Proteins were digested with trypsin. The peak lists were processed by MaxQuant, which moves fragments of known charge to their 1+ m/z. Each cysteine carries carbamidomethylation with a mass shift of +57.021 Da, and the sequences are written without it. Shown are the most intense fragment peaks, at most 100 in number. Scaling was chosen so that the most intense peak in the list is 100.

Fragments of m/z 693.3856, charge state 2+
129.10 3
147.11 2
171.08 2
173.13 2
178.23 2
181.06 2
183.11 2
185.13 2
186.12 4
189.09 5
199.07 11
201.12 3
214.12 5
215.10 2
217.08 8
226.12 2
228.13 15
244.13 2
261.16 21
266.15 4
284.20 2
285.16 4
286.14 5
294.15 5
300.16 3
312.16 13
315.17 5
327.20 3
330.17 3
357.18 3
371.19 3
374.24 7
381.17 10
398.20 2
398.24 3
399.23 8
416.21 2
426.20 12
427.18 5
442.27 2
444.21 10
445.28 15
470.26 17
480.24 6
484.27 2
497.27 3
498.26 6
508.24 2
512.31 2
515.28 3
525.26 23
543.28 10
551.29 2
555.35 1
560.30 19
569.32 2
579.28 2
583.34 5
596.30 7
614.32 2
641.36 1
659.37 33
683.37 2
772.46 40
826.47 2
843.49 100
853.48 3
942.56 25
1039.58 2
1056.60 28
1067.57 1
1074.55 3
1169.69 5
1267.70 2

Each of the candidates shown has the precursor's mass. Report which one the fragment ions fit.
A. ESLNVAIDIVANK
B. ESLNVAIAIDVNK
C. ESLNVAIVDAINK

C = ESLNVAIVDAINK.

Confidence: confident
Peak identities: 129.10 y1-H2O; 147.11 y1; 173.13 int(SL-CO); 183.11 int(SL-H2O); 185.13 int(AI); 186.12 int(NV-CO); 189.09 a2; 199.07 b2-H2O; 201.12 int(SL); 214.12 int(NV); 215.10 int(VD); 217.08 b2; 228.13 int(LN); 244.13 y2-NH3; 261.16 y2; 284.20 int(VAI); 285.16 int(NVA); 286.14 int(VDA); 300.16 int(DAI); 312.16 b3-H2O; 315.17 int(SLN); 327.20 int(LNV); 330.17 b3; 374.24 y3; 398.24 int(LNVA); 416.21 a4; 426.20 b4-H2O; 427.18 b4-NH3; 444.21 b4; 445.28 y4; 515.28 a5; 525.26 b5-H2O; 543.28 b5; 560.30 y5; 596.30 b6-H2O; 614.32 b6; 659.37 y6; 772.46 y7; 826.47 b8; 843.49 y8; 942.56 y9; 1039.58 y10-NH3; 1056.60 y10; 1169.69 y11